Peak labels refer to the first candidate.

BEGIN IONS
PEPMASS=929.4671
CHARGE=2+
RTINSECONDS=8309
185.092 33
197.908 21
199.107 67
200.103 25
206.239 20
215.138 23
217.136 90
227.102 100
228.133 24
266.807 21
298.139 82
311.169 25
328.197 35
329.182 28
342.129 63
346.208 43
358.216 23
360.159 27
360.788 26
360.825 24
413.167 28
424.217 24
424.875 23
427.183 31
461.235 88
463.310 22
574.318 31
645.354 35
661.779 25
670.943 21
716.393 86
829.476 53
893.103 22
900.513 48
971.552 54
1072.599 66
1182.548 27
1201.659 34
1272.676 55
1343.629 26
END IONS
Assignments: 346.208 [y3] | 461.235 [y4] | 574.318 [y5] | 645.354 [y6] | 716.393 [y7] | 829.476 [y8] | 900.513 [y9] | 971.552 [y10] | 1072.599 [y11] | 1272.676 [y13] | 360.159 [b3] | 328.197 [y3-H2O] | 329.182 [y3-NH3] | 217.136 [a2] | 199.107 [internal PE-CO] | 200.103 [internal QA] | 227.102 [internal PE] | 298.139 [internal PEA] | 342.129 [internal DPE] | 413.167 [internal DPEA] | 427.183 [internal PEAE]
Putative IDs:
#1 MLDPEAETAAIAAIDQAK (confidence 0.99)
Elemental formula: C79H132N20O29S
Theoretical neutral mass: 1856.9190 Da
Precursor mass error: +0.4 ppm
Explained intensity: 71%
Bond coverage: 11 of 17
Protein: Chorismate synthase (aroC, Q8KCI9)
Protein positions: 197-214
Observed mass: 1856.920 Da
Order not shown by the fragments: M1-D3, P4-E5, A6-E7, Q16-K18

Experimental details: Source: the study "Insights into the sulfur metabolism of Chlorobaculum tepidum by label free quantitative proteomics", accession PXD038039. Material from Chlorobaculum tepidum TLS was analysed. Experimental condition: material: whole cell lysate; time: 20 hours post incubation. The protease used was trypsin. Fragmented by HCD.